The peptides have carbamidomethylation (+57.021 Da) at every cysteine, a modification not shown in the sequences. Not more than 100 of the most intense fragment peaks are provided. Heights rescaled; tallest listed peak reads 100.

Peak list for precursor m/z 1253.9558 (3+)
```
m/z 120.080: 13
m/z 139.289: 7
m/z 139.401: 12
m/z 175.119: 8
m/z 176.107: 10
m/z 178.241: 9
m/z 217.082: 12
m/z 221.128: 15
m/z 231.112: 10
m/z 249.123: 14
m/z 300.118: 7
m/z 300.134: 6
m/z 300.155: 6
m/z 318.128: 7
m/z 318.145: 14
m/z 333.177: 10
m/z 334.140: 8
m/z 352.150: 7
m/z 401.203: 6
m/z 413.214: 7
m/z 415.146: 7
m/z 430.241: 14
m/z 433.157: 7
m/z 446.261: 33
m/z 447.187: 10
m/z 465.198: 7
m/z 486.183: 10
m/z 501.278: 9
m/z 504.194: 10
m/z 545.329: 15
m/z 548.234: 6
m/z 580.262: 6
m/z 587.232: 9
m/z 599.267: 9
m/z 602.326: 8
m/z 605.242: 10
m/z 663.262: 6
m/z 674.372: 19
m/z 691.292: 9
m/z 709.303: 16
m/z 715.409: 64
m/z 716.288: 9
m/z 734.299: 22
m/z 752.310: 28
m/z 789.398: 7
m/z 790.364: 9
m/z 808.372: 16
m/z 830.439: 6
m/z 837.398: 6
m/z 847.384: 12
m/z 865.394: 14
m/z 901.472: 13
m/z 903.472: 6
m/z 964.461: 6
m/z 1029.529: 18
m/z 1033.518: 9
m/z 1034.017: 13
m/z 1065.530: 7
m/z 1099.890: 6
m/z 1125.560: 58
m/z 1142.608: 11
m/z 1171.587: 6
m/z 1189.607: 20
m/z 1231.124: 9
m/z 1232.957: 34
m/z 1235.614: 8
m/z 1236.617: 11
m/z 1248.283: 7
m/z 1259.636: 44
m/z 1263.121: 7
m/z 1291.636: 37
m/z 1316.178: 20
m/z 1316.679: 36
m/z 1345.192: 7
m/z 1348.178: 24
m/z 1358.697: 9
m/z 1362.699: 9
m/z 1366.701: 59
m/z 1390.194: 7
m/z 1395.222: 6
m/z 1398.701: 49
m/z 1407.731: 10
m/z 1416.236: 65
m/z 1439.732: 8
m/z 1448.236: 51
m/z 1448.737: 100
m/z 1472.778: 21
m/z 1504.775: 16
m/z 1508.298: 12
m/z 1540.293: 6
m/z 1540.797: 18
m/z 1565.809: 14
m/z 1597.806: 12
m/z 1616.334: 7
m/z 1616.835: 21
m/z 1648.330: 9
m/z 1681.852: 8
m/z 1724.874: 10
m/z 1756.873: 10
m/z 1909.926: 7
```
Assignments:
- Imm-F, 120.08
- y1, 175.12
- internal SE, 217.08
- a2, 221.13
- b2-H2O, 231.11
- b2, 249.12
- internal TSE-H2O, 300.12
- internal DAI, 300.16
- internal TSE, 318.13
- b3-H2O, 318.15
- internal TDAI, 401.20
- y4-NH3, 413.21
- y4, 430.24
- internal SETD, 433.16
- b4-H2O, 447.19
- b4, 465.20
- y5, 501.28
- b5-H2O, 548.23
- y6, 602.33
- b6-H2O, 663.26
- y7, 715.41
- b7-H2O, 734.30
- b7, 752.31
- y8, 830.44
- a8, 837.40
- b8-H2O, 847.38
- b8, 865.39
- y9, 901.47
- b9, 964.46
- y10, 1029.53
- y19++, 1033.52
- y19++ 13C, 1034.02
- y21++, 1125.56
- y11, 1142.61
- y22++, 1189.61
- y23-CH4SO++, 1231.12
- b12, 1235.61
- b12 13C, 1236.62
- precursor-NH3+++, 1248.28
- y24-CH4SO++, 1259.64
- y23++, 1263.12
- y24++, 1291.64
- y25-CH4SO++, 1316.18
- y25-CH4SO++ 13C, 1316.68
- y25++, 1348.18
- y13, 1362.70
- y26-CH4SO++, 1366.70
- y26-NH3++, 1390.19
- y26++, 1398.70
- y27-CH4SO++, 1416.24
- y27-NH3++, 1439.73
- y27++, 1448.24
- y27++ 13C, 1448.74
- y28-CH4SO++, 1472.78
- y28++, 1504.78
- y29-CH4SO++, 1508.30
- y29++, 1540.29
- y29++ 13C, 1540.80
- y30-CH4SO++, 1565.81
- y30++, 1597.81
- y31-CH4SO++, 1616.33
- y31-CH4SO++ 13C, 1616.84
- y31++, 1648.33
- y18, 1909.93
Call: FTSETDAIVTLGM(+15.99)KPSRPETGYGYIQADLTAPSAR
Estimated probability: 99%
Mods: oxidation on M13; Molecular formula: C164H259N43O56S; Mass error: -0.2 ppm; Measured neutral mass: 3758.846 Da; Order taken from the database: F1-T2, S3-E4, P15-S16, P18-Y22, G23-Y24, P32-A34

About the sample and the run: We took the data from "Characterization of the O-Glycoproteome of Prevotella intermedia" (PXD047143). Biological source: Prevotella intermedia ATCC 25611 = DSM 20706. Experimental condition: strain: ATCC 25611. The protease here was trypsin. Fragment spectra were generated by HCD and measured on Orbitrap Fusion Lumos.